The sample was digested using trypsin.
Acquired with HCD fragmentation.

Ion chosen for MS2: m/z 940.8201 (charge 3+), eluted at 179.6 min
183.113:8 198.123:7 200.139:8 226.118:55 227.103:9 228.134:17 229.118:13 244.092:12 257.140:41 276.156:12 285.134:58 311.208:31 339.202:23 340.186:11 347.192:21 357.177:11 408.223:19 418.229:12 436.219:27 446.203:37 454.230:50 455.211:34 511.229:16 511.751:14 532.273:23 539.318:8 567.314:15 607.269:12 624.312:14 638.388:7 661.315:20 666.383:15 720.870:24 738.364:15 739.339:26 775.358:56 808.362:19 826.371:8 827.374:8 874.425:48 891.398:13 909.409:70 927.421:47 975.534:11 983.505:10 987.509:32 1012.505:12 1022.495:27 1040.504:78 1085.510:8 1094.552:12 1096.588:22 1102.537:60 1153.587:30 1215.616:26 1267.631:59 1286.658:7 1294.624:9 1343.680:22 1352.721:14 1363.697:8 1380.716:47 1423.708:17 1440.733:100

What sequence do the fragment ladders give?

The precursor is at m/z 940.8201, its charge is 3+, and its neutral mass is 2819.438 Da.

For the y series, read from the C-terminus and start from water plus a proton (19.018):
y2 276.156: +257.138 = perhaps E + K, or R + T (order unknown)
y3 347.192: +71.036 = A
y4 418.229: +71.037 = A
y5 532.273: +114.044 = N
y6 661.315: +129.042 = E
y7 775.358: +114.043 = N
y8 874.425: +99.067 = V
y9 987.509: +113.084 = L/I
y10 1102.537: +115.028 = D
y11 1215.616: +113.079 = L/I
y12 1286.658: +71.042 = A
y13 1343.680: +57.022 = G
y14 1440.733: +97.053 = P
Between the last y ion and the whole peptide (MH+): 1379.71 = a gap, not read here

The b ladder begins at 1.007 (a proton) and is read from the N-terminus:
b2 285.134: +284.127 = perhaps F + H (order unknown)
b4 511.229: +226.095 = perhaps E + P (order unknown)
b5 624.312: +113.083 = L/I
b6 739.339: +115.027 = D
b7 826.371: +87.032 = S
b8 927.421: +101.050 = T
b9 1040.504: +113.083 = L/I
b10 1153.587: +113.083 = L/I
b11 1267.631: +114.044 = N
b12 1380.716: +113.085 = L/I

The steps fix <284.127><226.095>LDSTLLNLPGALDLVNENAA<257.138>, where a mass stands for residues that they leave open. Leu and Ile weigh the same, so both are written L.

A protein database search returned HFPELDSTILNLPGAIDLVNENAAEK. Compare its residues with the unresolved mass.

HF weighs 284.127, for the gap of 284.127.
PE weighs 226.095, for the gap of 226.095.
EK weighs 257.138, for the gap of 257.138.
Its calculated mass is 2819.434 Da, and the precursor gives 2819.438.

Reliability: high, 99%
Fragment ions: int LN-CO (200.139), int PGA (226.118), int PE (227.103), int LN (228.134), int LD (229.118), int NE (244.092), a2 (257.140), y2 (276.156), b2 (285.134), int LPGA (339.202), int PEL (340.186), y3 (347.192), int GAID (357.177), y4 (418.229), int PGAID (454.230), b8-H2O^2 (455.211), b4 (511.229), b9-H2O^2 (511.751), y5 (532.273), int PGAIDL (567.314), b5 (624.312), y6 (661.315), y14^2 (720.870), b6 (739.339), y7 (775.358), b7-H2O (808.362), b7 (826.371), y8 (874.425), b8-H2O (909.409), b8 (927.421), y9 (987.509), a9 (1012.505), b9-H2O (1022.495), b9 (1040.504), y10-NH3 (1085.510), y10 (1102.537), b10 (1153.587), y11 (1215.616), b11 (1267.631), y12 (1286.658), y13 (1343.680), a12 (1352.721), b12-NH3 (1363.697), b12 (1380.716), y14-NH3 (1423.708), y14 (1440.733)